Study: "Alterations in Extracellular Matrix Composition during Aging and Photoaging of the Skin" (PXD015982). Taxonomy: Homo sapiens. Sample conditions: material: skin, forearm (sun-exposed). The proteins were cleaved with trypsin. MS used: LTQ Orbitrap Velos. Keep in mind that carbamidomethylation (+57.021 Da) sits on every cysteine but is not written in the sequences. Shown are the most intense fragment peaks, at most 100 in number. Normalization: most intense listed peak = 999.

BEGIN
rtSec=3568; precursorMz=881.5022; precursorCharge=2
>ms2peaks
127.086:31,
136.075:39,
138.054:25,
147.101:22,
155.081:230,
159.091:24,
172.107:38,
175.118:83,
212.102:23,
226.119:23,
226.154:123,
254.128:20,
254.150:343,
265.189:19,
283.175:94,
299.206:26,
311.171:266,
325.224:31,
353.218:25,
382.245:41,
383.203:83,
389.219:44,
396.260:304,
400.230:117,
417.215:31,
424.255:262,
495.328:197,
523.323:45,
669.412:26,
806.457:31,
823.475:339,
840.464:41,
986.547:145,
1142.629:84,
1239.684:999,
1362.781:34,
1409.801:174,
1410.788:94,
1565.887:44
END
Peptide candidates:
1. VPGVGLPGVYPGGVLPGAR | very strong
Mods: none; Formula: C82H132N22O21; Calculated monoisotopic mass: 1760.9937 Da; Backbone bonds with an ion: 10 of 18; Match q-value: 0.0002; Measured neutral mass: 1760.990 Da; Residues the ladder does not order: V1-P2, G5-L6, G8-V9, P11-G12, G13-L15, P16-A18
Fragment annotation: internal PG-CO (127.086), immonium Y (136.075), internal PG (155.081), y1 (175.118), internal PGG (212.102), internal PGA (226.119), a3 (226.154), b3 (254.150), internal PGVG (311.171), a4 (325.224), b4 (353.218), y4-NH3 (383.203), y4 (400.230), internal PGVY (417.215), internal PGVGL (424.255), a6 (495.328), b6 (523.323), y7 (669.412), y9-NH3 (806.457), y9 (823.475), y10 (986.547), y12 (1142.629), y13 (1239.684), b15 (1362.781), y15 (1409.801), y17 (1565.887)